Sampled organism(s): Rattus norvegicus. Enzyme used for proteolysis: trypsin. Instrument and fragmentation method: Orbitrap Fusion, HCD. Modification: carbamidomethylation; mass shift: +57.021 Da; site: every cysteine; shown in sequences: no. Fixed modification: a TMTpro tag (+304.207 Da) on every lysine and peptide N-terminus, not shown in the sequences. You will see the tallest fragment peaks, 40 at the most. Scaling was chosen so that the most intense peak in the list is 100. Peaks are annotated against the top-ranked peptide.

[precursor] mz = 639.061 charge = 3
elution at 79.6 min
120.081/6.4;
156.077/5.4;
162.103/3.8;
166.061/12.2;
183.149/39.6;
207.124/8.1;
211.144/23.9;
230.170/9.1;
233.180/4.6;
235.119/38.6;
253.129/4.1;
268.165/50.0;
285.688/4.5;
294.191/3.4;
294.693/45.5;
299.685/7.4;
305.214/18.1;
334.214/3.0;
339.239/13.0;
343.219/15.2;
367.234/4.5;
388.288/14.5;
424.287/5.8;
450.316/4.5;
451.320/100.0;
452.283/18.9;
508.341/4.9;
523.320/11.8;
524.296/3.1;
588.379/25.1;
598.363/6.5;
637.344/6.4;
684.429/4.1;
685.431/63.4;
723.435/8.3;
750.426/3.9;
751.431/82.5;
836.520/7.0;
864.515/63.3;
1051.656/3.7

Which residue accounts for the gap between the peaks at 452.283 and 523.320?
A residue mass of 71.037, that of alanine (A), matches the observed gap of 71.037.

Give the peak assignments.
F immonium = 120.081; int LP-CO = 183.149; int PH-CO = 207.124; int LP = 211.144; int PH = 235.119; int PLG = 268.165; y2++ = 294.693; intact tag = 305.214; y3++ = 343.219; int PLGV = 367.234; a1+ = 424.287; y1+ = 451.320; b1+ = 452.283; b2+ = 523.320; y2+ = 588.379; y3+ = 685.431; a4+ = 723.435; b4+ = 751.431; a5+ = 836.520; b5+ = 864.515; y7+ = 1051.656

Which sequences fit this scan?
{"FADILPLGVPHK": 0.99}

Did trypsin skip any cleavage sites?
None were missed.

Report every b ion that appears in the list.
b1, b2, b4 and b5.